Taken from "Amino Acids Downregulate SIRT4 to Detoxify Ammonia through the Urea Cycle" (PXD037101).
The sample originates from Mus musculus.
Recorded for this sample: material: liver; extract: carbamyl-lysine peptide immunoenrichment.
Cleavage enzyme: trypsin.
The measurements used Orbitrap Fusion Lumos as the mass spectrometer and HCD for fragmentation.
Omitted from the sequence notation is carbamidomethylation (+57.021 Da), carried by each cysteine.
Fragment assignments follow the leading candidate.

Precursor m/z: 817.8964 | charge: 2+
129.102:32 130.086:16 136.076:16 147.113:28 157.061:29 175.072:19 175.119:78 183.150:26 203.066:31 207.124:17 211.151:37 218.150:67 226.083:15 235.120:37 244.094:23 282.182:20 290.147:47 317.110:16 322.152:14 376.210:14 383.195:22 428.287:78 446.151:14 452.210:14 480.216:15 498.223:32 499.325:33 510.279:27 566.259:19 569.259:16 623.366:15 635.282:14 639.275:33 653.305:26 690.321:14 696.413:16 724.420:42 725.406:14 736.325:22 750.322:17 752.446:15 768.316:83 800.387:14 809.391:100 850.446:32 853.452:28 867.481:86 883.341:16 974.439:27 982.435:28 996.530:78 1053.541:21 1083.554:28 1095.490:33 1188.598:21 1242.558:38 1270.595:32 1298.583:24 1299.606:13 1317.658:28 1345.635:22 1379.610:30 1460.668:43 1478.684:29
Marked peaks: y1 (175.119), y2 (290.147), y5 (639.275), y6 (768.316), y7 (883.341), y9 (1095.490), y10 (1242.558), y11 (1379.610), y11++ (690.321), y12 (1478.684), b6 (752.446), b7 (867.481), b8 (996.530), b9 (1053.541), b11 (1345.635), b12 (1460.668), b3-NH3 (376.210), b7-NH3 (850.446), a11 (1317.658), precursor-NH3++ (809.391), Imm-Y (136.076)
Proposed sequence: RVHFLVDEGYEDR 0.99
Modified residues: none
Formula: C72H107N21O23
Theoretical neutral mass: 1633.7849 Da
Matched intensity: 44%
Bonds covered: 10 of 12
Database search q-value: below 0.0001
Organism: Mus musculus